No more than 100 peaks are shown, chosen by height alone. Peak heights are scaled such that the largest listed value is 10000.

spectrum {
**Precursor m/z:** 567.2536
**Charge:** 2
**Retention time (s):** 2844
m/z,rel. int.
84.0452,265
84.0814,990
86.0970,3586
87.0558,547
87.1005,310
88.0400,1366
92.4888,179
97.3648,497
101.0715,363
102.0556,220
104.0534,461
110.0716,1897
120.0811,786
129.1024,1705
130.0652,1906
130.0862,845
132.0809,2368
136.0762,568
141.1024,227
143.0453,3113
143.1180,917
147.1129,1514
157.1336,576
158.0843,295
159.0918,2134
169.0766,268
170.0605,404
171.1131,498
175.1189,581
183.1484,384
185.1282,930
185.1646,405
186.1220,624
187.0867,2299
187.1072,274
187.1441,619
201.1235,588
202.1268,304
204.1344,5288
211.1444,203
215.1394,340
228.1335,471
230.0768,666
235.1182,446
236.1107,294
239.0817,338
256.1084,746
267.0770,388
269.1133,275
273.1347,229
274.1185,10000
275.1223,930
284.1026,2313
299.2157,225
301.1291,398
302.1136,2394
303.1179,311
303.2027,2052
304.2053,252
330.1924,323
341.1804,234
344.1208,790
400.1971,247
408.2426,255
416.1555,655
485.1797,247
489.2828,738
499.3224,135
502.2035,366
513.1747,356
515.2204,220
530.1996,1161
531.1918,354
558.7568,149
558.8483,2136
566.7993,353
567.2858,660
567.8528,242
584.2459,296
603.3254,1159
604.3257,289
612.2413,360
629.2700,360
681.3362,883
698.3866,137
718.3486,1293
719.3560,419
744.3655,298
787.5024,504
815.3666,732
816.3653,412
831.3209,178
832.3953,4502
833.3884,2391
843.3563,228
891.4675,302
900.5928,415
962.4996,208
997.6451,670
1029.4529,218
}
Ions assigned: immonium K-NH3 = 84.0814; immonium N = 87.0558; a1 = 88.0400; y1-H2O = 129.1024; y1-NH3 = 130.0862; y1 = 147.1129; immonium W = 159.0918; y2-H2O = 186.1220; y2-NH3 = 187.1072; y2 = 204.1344; internal ND = 230.0768; internal WN-CO = 273.1347; a2 = 274.1185; a2 iso1 = 275.1223; b2-H2O = 284.1026; internal WN = 301.1291; b2 = 302.1136; b2 iso1 = 303.1179; y3 = 303.2027; y3 iso1 = 304.2053; internal NDN = 344.1208; internal NWV = 400.1971; b3 = 416.1555; y4 = 489.2828; b4-H2O = 513.1747; internal WNDN = 530.1996; y5 = 603.3254; y5 iso1 = 604.3257; y6 = 718.3486; y6 iso1 = 719.3560; y7-NH3 = 815.3666; y7-NH3 iso1 = 816.3653; y7 = 832.3953
Possible sequences:
- DWNDNWVGK (secure, 99%)
Monoisotopic mass: 1132.4938 Da
Precursor error: -1.0 ppm
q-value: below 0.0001
From protein: L-lactate permease (Pden_2927, A1B667)
Organism: Paracoccus denitrificans
Order taken from the database: D1-W2

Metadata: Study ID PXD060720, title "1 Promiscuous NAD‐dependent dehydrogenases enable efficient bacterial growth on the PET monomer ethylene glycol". The sample was taken from Paracoccus denitrificans SD1. Sample conditions: material: cells. Digestion enzyme: trypsin. Measured on Orbitrap Exploris 480 (HCD).